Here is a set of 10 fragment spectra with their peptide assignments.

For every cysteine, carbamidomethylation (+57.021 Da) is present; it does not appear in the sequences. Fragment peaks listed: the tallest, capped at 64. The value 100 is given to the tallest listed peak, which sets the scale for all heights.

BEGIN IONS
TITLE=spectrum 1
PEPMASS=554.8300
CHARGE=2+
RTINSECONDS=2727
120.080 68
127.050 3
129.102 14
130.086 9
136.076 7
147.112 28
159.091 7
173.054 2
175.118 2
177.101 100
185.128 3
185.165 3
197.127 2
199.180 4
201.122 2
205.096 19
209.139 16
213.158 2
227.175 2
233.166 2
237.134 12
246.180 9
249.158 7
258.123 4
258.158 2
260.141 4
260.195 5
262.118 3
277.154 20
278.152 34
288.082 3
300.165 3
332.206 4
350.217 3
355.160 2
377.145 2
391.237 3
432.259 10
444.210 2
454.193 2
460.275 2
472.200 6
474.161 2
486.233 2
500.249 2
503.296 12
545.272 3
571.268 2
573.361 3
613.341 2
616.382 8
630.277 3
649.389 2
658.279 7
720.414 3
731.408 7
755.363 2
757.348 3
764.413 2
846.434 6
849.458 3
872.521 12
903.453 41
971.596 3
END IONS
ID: HVLWLAELK
Estimated probability: 0.99
Competing matches: none in contention
Peak labels:
147.112 y1 +K
260.195 y2 +L
460.275 y4 +AE
573.361 y5 +L
872.521 y7 +LW
971.596 y8 +V
237.134 b2 +HV
350.217 b3 +L
720.414 b6 +WLA
849.458 b7 +E
129.102 y1-H2O
130.086 y1-NH3
332.206 b3-H2O
209.139 a2
159.091 imm(W)

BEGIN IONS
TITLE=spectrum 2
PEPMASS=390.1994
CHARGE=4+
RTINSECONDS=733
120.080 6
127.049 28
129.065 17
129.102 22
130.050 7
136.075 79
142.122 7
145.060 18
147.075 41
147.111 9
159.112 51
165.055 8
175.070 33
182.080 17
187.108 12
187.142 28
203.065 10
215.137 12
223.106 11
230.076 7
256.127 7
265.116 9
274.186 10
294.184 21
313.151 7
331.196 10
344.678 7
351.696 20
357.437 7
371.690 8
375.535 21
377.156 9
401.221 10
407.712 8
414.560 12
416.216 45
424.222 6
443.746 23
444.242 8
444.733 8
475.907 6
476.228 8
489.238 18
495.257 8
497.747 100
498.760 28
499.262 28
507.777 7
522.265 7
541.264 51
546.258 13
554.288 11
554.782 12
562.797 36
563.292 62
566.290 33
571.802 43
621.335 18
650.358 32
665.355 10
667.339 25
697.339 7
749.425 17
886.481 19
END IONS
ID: GGDSVQQHVYRPSK
Estimated probability: 0.99
Competing matches: none in contention
Peak labels:
147.111 y1 +K
331.196 y3 +PS
650.358 y5 +YR
749.425 y6 +V
886.481 y7 +H
443.746 y7^2+
507.777 y8^2+ +Q
571.802 y9^2+ +Q
621.335 y10^2+ +V
414.560 y10^3+
230.076 b3 +GGD
129.102 y1-H2O
499.262 y8-NH3^2+
562.797 y9-H2O^2+
563.292 y9-NH3^2+
697.339 b13-H2O^2+
136.075 imm(Y)

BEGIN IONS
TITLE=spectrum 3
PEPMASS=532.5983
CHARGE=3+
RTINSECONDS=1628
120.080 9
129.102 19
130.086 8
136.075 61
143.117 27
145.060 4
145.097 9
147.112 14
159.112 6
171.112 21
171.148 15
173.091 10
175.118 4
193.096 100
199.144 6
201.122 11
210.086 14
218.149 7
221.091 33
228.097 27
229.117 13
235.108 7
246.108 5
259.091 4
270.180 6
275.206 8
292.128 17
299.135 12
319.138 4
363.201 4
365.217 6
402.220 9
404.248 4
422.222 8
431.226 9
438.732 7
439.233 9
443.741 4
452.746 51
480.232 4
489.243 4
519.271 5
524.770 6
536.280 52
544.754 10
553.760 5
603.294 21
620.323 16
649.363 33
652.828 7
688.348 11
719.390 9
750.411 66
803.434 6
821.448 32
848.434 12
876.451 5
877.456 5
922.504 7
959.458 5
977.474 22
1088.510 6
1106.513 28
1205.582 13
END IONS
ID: GYAVVEEEVTDEKK
Estimated probability: 0.99
Competing matches: none in contention
Peak labels:
147.112 y1 +K
275.206 y2 +K
404.248 y3 +E
519.271 y4 +D
620.323 y5 +T
719.390 y6 +V
848.434 y7 +E
977.474 y8 +E
489.243 y8^2+
1106.513 y9 +E
553.760 y9^2+
1205.582 y10 +V
603.294 y10^2+
652.828 y11^2+ +V
688.348 y12^2+ +A
221.091 b2 +GY
292.128 b3 +A
129.102 y1-H2O
130.086 y1-NH3
959.458 y8-H2O
480.232 y8-H2O^2+
1088.510 y9-H2O
544.754 y9-H2O^2+
193.096 a2
143.117 int(AV-CO)
171.112 int(AV)
171.148 int(VV-CO)
199.144 int(VV)
201.122 int(VT)
229.117 int(VE)
235.108 int(YA)
259.091 int(EE)
270.180 int(AVV)
136.075 imm(Y)

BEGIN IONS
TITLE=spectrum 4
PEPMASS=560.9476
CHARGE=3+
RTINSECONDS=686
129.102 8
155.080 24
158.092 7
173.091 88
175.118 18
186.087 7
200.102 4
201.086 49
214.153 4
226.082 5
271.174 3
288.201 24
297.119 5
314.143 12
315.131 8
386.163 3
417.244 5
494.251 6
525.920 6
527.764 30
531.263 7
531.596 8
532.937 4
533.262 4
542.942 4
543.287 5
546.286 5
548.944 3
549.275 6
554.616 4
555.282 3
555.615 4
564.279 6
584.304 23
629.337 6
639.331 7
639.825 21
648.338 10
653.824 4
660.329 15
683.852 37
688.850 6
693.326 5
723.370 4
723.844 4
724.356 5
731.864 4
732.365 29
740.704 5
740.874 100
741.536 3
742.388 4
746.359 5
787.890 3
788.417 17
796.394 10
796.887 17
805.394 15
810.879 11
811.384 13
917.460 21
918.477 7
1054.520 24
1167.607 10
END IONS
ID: AENAQLHEKNEELR
Estimated probability: 0.99
Competing matches: none in contention
Peak labels:
175.118 y1 +R
288.201 y2 +L
417.244 y3 +E
546.286 y4 +E
660.329 y5 +N
788.417 y6 +K
917.460 y7 +E
1054.520 y8 +H
527.764 y8^2+
1167.607 y9 +L
584.304 y9^2+
648.338 y10^2+ +Q
683.852 y11^2+ +A
740.874 y12^2+ +N
494.251 y12^3+
805.394 y13^2+ +E
201.086 b2 +AE
315.131 b3 +N
386.163 b4 +A
158.092 y1-NH3
271.174 y2-NH3
639.331 y10-H2O^2+
639.825 y10-NH3^2+
731.864 y12-H2O^2+
732.365 y12-NH3^2+
796.394 y13-H2O^2+
796.887 y13-NH3^2+
297.119 b3-H2O
746.359 b7-H2O
173.091 a2
186.087 int(NA)
200.102 int(AQ)
314.143 int(NAQ)

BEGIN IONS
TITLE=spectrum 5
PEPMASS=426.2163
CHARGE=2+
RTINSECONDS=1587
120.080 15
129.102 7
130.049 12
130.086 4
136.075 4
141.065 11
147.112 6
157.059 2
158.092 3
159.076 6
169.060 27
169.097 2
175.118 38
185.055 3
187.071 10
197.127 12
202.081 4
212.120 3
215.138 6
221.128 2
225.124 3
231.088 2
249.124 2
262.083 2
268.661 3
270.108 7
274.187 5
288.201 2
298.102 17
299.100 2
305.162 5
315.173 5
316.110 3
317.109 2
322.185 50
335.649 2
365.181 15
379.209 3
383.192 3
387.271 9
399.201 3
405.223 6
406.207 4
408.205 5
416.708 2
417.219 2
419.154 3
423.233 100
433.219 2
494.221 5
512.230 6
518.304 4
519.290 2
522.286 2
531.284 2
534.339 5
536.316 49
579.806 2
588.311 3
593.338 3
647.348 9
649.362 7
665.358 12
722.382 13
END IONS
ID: EGELTFR
Estimated probability: 0.99
Competing matches: none in contention
Peak labels:
175.118 y1 +R
322.185 y2 +F
423.233 y3 +T
536.316 y4 +L
268.661 y4^2+
665.358 y5 +E
722.382 y6 +G
187.071 b2 +EG
316.110 b3 +E
158.092 y1-NH3
305.162 y2-NH3
405.223 y3-H2O
406.207 y3-NH3
518.304 y4-H2O
519.290 y4-NH3
647.348 y5-H2O
169.060 b2-H2O
298.102 b3-H2O
512.230 b5-H2O
159.076 a2
197.127 int(LT-H2O)
215.138 int(LT)
221.128 int(TF-CO)
249.124 int(TF)
120.080 imm(F)

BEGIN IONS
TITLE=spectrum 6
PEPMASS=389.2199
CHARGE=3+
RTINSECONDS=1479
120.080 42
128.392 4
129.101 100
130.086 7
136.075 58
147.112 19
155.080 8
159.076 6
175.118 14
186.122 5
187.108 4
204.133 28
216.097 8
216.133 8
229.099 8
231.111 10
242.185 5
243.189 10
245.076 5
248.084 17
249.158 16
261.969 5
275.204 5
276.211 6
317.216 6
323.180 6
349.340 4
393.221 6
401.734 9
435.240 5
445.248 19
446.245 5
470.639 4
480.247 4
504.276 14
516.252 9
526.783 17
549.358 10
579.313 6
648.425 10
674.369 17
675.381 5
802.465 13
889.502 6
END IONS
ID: LYSKDELLGK
Estimated probability: 0.99
Competing matches: none in contention
Peak labels:
147.112 y1 +K
204.133 y2 +G
317.216 y3 +L
674.369 y6 +DEL
802.465 y7 +K
401.734 y7^2+
889.502 y8 +S
445.248 y8^2+
526.783 y9^2+ +Y
129.101 y1-H2O
130.086 y1-NH3
186.122 y2-H2O
187.108 y2-NH3
393.221 y7-NH3^2+
249.158 a2
136.075 imm(Y)

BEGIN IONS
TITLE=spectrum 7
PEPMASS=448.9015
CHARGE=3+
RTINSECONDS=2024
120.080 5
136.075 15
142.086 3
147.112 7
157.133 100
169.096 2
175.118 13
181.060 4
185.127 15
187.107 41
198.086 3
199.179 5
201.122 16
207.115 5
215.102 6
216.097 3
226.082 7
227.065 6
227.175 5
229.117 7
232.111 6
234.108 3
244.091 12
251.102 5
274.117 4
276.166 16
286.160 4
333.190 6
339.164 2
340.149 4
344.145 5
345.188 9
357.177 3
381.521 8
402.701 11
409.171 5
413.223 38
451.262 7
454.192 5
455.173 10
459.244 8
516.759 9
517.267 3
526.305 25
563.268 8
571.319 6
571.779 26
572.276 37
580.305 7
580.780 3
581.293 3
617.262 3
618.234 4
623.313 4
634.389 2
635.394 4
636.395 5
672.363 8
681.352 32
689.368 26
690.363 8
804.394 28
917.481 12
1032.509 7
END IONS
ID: AIQDLDYLHTR
Estimated probability: 0.99
Competing matches: none in contention
Peak labels:
175.118 y1 +R
276.166 y2 +T
413.223 y3 +H
207.115 y3^2+
526.305 y4 +L
689.368 y5 +Y
345.188 y5^2+
804.394 y6 +D
402.701 y6^2+
917.481 y7 +L
459.244 y7^2+
1032.509 y8 +D
516.759 y8^2+
580.780 y9^2+ +Q
185.127 b2 +AI
571.779 y9-H2O^2+
572.276 y9-NH3^2+
157.133 a2
201.122 int(DL-CO)
216.097 int(QD-CO)
229.117 int(DL)
244.091 int(QD)
344.145 int(DLD)
357.177 int(IQD)
136.075 imm(Y)

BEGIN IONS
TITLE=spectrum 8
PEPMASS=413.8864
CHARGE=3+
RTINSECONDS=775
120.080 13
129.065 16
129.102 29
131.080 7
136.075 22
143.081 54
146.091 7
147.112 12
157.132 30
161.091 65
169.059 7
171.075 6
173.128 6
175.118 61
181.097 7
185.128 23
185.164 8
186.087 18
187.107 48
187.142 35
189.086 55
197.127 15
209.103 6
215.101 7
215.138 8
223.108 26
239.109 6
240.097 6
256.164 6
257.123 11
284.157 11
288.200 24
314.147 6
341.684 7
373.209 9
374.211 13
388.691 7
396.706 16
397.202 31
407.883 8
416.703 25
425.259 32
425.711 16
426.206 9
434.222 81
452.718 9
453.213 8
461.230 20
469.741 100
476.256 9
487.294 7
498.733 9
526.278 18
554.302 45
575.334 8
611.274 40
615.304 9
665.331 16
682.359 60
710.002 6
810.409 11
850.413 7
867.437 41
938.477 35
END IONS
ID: STIAGQQEHIR
Estimated probability: 0.99
Competing matches: none in contention
Peak labels:
175.118 y1 +R
288.200 y2 +I
425.259 y3 +H
554.302 y4 +E
682.359 y5 +Q
341.684 y5^2+
810.409 y6 +Q
867.437 y7 +G
434.222 y7^2+
938.477 y8 +A
469.741 y8^2+
526.278 y9^2+ +I
189.086 b2 +ST
373.209 b4 +IA
665.331 y5-NH3
396.706 y6-H2O^2+
397.202 y6-NH3^2+
850.413 y7-NH3
425.711 y7-NH3^2+
461.230 y8-NH3^2+
171.075 b2-H2O
284.157 b3-H2O
161.091 a2
407.883 precursor-H2O^3+
129.065 int(AG)
157.132 int(IA-CO)
185.128 int(IA)
186.087 int(GQ)
187.142 int(TI-CO)
197.127 int(TI-H2O)
215.138 int(TI)
257.123 int(QQ)
314.147 int(GQQ)

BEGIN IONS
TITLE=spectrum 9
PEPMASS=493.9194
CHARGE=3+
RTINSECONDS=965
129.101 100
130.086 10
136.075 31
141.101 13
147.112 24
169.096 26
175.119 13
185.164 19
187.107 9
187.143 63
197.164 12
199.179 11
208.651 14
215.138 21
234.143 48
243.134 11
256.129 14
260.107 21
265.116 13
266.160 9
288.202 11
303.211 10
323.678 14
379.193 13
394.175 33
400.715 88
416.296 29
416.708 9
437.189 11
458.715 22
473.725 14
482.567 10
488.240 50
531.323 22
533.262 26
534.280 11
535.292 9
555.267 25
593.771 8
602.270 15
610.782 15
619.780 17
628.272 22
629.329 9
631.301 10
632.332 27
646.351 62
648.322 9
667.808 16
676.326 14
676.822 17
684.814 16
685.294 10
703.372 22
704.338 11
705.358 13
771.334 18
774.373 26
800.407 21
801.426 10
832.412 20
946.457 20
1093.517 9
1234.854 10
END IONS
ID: KIEYNGEDDLRK
Estimated probability: 0.99
Competing matches: none in contention
Peak labels:
147.112 y1 +K
303.211 y2 +R
416.296 y3 +L
208.651 y3^2+
531.323 y4 +D
646.351 y5 +D
323.678 y5^2+
832.412 y7 +GE
416.708 y7^2+
946.457 y8 +N
473.725 y8^2+
555.267 y9^2+ +Y
619.780 y10^2+ +E
676.326 y11^2+ +I
705.358 b6
129.101 y1-H2O
130.086 y1-NH3
629.329 y5-NH3
379.193 y6-H2O^2+
610.782 y10-H2O^2+
667.808 y11-NH3^2+
631.301 b5-NH3
488.240 precursor-NH3^3+
136.075 imm(Y)
676.822 y11^2+ isotope

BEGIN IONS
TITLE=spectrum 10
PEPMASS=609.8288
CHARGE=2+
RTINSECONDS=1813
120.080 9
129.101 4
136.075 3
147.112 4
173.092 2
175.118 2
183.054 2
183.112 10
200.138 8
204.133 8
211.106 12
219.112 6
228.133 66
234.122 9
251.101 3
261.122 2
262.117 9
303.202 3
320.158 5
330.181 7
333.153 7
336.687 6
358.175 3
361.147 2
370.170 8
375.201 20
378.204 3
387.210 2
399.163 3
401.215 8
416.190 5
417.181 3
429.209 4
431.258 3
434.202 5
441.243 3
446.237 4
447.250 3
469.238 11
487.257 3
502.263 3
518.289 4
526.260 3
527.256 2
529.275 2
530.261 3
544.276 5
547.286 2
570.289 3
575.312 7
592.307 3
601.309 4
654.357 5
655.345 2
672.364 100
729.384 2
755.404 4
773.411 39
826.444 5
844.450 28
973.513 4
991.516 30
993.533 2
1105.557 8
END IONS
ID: INFATPGSQVGK
Estimated probability: 0.99
Competing matches: none in contention
Peak labels:
147.112 y1 +K
204.133 y2 +G
303.202 y3 +V
431.258 y4 +Q
518.289 y5 +S
575.312 y6 +G
672.364 y7 +P
336.687 y7^2+
773.411 y8 +T
387.210 y8^2+
844.450 y9 +A
991.516 y10 +F
1105.557 y11 +N
228.133 b2 +IN
375.201 b3 +F
446.237 b4 +A
547.286 b5 +T
129.101 y1-H2O
654.357 y7-H2O
755.404 y8-H2O
378.204 y8-H2O^2+
826.444 y9-H2O
973.513 y10-H2O
487.257 y10-H2O^2+
544.276 y11-H2O^2+
211.106 b2-NH3
358.175 b3-NH3
429.209 b4-NH3
529.275 b5-H2O
530.261 b5-NH3
200.138 a2
601.309 precursor-NH3^2+
173.092 int(AT)
219.112 int(FA)
234.122 int(NF-CO)
262.117 int(NF)
320.158 int(FAT)
333.153 int(NFA)
370.170 int(PGSQ)
434.202 int(NFAT)
469.238 int(PGSQV)
526.260 int(PGSQVG)
120.080 imm(F)

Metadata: Sample origin: Caenorhabditis elegans. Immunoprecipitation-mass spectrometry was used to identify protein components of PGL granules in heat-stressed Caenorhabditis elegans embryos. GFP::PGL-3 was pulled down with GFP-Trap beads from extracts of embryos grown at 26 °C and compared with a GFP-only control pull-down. The sample: material: embryos; treatment: heat stress (26 °C); extract: GFP-Trap immunoprecipitation. Digestion enzyme: trypsin. Fragment spectra were generated by HCD and measured on Orbitrap Exploris 480.